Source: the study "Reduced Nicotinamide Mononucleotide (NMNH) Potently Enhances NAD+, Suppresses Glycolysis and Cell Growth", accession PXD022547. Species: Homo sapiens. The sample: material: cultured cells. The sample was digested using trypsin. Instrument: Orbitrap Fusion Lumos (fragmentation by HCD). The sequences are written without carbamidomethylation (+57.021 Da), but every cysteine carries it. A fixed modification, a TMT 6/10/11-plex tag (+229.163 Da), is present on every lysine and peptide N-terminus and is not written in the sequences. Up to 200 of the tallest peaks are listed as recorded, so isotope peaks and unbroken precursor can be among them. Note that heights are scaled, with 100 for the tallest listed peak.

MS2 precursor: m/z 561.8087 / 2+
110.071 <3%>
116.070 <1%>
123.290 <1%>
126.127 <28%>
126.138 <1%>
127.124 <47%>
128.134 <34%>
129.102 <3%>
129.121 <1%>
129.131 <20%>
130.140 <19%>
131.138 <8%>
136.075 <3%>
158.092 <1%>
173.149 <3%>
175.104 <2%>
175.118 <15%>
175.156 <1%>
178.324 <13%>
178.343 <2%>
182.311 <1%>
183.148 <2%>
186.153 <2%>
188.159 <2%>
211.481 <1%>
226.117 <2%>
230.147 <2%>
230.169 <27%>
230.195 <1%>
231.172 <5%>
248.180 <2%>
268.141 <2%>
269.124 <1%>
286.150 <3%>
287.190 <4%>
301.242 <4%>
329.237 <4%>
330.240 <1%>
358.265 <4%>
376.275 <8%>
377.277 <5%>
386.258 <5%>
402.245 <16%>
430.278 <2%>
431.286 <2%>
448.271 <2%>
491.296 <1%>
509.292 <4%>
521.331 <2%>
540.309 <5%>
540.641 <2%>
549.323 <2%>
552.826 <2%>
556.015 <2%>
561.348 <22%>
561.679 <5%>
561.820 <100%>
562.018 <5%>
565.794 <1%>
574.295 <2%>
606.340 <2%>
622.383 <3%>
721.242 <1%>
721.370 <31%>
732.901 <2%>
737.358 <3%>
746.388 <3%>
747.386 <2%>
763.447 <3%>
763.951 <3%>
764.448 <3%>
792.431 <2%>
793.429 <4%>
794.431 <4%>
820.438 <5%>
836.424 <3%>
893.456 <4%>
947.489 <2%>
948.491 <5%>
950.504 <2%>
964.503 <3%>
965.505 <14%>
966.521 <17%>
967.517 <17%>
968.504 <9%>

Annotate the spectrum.
126.127 -> reporter, 127.124 -> reporter, 128.134 -> reporter, 129.131 -> reporter, 130.140 -> reporter, 131.138 -> reporter, 136.075 -> imm(Y), 158.092 -> y1-NH3, 175.118 -> y1, 230.169 -> intact tag, 231.172 -> intact tag 13C, 286.150 -> y2-NH3, 287.190 -> b1, 358.265 -> a2, 386.258 -> b2, 402.245 -> y3, 521.331 -> a3, 549.323 -> b3, 574.295 -> y5, 606.340 -> b4, 721.370 -> b5, 737.358 -> y6, 820.438 -> b6, 836.424 -> y7, 948.491 -> b7

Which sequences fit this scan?
GVYGDVQR (firm, 99%)